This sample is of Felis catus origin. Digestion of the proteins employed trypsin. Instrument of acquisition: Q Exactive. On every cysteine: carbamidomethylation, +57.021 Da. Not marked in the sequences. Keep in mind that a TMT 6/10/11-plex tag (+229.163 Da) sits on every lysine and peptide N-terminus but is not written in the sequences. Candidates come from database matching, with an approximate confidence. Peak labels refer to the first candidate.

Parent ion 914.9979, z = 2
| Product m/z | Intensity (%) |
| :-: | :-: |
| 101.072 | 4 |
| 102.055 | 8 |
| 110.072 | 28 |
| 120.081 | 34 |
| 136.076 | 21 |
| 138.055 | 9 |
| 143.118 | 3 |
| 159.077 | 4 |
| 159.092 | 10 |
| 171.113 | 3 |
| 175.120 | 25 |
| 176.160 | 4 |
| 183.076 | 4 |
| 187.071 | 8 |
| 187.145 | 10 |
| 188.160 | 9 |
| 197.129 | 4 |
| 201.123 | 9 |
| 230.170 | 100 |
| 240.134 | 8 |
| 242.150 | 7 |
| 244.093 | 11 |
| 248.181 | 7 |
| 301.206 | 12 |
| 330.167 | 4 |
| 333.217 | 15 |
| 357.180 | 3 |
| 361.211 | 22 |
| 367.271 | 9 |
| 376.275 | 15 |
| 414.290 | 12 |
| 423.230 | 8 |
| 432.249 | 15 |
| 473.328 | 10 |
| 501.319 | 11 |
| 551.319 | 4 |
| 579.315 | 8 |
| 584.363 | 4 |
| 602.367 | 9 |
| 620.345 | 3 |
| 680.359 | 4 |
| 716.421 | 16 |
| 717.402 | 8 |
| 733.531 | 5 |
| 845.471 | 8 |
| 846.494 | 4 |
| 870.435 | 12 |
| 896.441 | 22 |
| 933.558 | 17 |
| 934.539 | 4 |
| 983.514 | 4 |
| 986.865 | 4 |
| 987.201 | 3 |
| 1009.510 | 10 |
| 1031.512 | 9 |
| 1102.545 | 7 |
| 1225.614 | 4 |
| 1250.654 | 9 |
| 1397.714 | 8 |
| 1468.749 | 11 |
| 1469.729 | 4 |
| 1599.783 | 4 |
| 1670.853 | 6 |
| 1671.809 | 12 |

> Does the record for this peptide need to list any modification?
The answer is no.

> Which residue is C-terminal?
Arginine (R).

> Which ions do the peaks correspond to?
101.07 (imm. Q), 120.08 (imm. F), 175.12 (y1), 230.17 (whole tag), 330.17 (int TDL), 333.22 (a1), 361.21 (b1), 432.25 (b2), 551.32 (a3), 579.32 (b3), 680.36 (b4), 896.44 (b6), 933.56 (y8), 1009.51 (b7), 1225.61 (b9-18), 1250.65 (y11)

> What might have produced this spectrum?
* MAFTTDLFSLVAQR | secure

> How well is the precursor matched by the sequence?
The calculated m/z comes out at 914.9951, for an error of +3.1 ppm.

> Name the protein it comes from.
Serpin domain-containing protein (SERPINF2, A0ABI8AJH7), residues 95 to 108.

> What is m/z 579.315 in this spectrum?
At m/z 579.315 the ion is b3, which denotes the first 3 residues (MAF), charge 1+.